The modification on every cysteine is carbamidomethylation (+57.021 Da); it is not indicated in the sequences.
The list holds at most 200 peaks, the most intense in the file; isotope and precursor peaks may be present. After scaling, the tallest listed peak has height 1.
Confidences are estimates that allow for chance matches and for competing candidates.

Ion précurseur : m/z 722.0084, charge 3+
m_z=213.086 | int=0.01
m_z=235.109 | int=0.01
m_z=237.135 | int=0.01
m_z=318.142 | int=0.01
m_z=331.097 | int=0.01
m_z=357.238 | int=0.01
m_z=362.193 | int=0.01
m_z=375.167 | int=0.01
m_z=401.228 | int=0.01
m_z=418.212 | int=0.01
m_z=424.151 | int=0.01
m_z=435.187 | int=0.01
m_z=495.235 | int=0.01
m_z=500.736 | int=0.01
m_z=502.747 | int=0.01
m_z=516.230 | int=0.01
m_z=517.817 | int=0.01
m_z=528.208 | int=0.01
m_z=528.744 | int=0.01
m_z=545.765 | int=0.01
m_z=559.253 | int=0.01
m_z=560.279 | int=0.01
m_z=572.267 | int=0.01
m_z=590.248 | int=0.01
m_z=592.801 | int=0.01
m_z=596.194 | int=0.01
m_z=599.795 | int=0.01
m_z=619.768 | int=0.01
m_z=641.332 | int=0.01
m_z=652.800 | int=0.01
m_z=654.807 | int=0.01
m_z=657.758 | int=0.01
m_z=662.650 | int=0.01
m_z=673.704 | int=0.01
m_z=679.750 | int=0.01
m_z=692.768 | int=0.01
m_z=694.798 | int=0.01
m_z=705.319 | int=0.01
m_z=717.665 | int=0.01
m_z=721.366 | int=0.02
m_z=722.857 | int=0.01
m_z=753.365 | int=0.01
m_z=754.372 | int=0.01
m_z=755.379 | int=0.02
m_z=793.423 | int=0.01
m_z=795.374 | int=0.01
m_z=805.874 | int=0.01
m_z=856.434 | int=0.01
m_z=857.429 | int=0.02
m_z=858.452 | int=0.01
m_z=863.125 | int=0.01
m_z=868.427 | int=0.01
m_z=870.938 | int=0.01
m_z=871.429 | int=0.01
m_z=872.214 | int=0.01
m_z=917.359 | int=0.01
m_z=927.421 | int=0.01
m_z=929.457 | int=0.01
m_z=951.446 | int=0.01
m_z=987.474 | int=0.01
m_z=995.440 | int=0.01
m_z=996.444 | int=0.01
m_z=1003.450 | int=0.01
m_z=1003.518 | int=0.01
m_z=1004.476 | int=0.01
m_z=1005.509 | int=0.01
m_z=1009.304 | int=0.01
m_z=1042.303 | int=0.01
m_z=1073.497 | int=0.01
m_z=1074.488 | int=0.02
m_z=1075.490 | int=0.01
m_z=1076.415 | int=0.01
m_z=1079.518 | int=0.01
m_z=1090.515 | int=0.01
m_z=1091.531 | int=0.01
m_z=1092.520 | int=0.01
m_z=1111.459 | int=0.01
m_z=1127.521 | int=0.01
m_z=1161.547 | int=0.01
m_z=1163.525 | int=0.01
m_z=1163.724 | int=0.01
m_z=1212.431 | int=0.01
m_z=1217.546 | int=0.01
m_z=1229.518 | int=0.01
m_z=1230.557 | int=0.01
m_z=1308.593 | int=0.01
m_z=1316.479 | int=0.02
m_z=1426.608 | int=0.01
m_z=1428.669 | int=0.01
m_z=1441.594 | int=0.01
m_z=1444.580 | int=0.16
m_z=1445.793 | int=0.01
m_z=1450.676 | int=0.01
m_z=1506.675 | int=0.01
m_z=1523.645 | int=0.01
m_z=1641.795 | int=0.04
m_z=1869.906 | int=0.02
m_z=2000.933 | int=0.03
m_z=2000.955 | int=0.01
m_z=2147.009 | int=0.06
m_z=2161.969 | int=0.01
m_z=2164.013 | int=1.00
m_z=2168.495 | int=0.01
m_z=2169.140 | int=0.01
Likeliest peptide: YMEVHEK(hib)ASFTNSELHR
Reliability: very weak
Neutral mass: 2163.003 Da
Peak labels: 424.151 [b3]; 528.744 [b8-18(2+)]; 545.765 [y9(2+)]; 572.267 [b9-18(2+)]; 641.332 [y5]; 654.807 [b10(2+)]; 705.319 [b11(2+)]; 755.379 [y6]; 856.434 [y7]; 870.938 [y14(2+)]; 995.440 [b16(2+)]; 1003.450 [b7]; 1073.497 [y9-17]; 1074.488 [b8]; 1075.490 [b8 isotope]; 1090.515 [y9]; 1161.547 [y10]; 1308.593 [b10]; 1506.675 [b12-17]; 1641.795 [y13]; 1869.906 [y15]; 2000.955 [y16]; 2164.013 [precursor]

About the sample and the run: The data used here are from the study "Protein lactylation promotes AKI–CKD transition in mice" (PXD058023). The specimen is from Mus musculus. Experimental condition: material: kidney. Proteins were cut into peptides with trypsin. Instrument of acquisition: timsTOF Pro. Charge deconvolution was applied to those fragments whose charge was readable.